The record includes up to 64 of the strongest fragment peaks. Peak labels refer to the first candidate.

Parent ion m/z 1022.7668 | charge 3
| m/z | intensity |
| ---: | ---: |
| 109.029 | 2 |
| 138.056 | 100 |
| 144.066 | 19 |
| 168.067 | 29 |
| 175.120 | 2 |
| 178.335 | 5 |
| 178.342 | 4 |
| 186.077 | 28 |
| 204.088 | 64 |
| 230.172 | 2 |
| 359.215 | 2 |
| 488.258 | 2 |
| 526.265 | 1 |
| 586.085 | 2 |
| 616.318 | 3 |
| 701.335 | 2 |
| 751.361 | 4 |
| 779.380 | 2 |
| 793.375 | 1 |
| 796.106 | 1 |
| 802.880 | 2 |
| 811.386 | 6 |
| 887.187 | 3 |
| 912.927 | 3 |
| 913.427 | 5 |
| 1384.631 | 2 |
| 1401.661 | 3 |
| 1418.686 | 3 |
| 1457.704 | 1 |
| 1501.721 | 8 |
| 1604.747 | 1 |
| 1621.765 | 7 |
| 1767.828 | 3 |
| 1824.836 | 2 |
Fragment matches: y1 +R 175.120, y4 +STY 526.265, b1 +[TMT6plex]-E 359.215, b2 +E 488.258, b3 +Q 616.318, b4 +Y 779.380, y7-H2O 913.427, HexNAc fragment 138.056, HexNAc fragment 144.066, HexNAc-2H2O 168.067, HexNAc-H2O 186.077, HexNAc 204.088, Y1++ 811.386, Y2++ 912.927, Y0 1418.686, Y1 1621.765, Y1+Fuc 1767.828, Y2 1824.836, intact tag 230.172
Leading candidate: [TMT6plex]-EEQYN[Glycan:HexNAc5Hex3Fuc1]STYR
ID confidence: strong, 90%
PTMs: a TMT 6/10/11-plex tag on the N-terminus and an N-glycan of composition HexNAc5Hex3Fuc1 on N5; Theoretical neutral mass: 3065.2809 Da; Explained intensity: 87%; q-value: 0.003; Neutral mass: 3065.279 Da; Stretches of unproven order: S6-Y8

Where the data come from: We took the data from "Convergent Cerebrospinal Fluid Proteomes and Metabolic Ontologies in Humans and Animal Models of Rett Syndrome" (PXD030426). Organisms in this study: Homo sapiens and Rattus norvegicus. Tissue lysed in 8 M urea Tris buffer with protease and phosphatase inhibitors, trypsin digested overnight, TMT labelled and pooled; analysed on Orbitrap Fusion Lumos. The enzyme used for digestion was trypsin. The peptide ions were fragmented by HCD; the mass spectrometer was Orbitrap Fusion Lumos.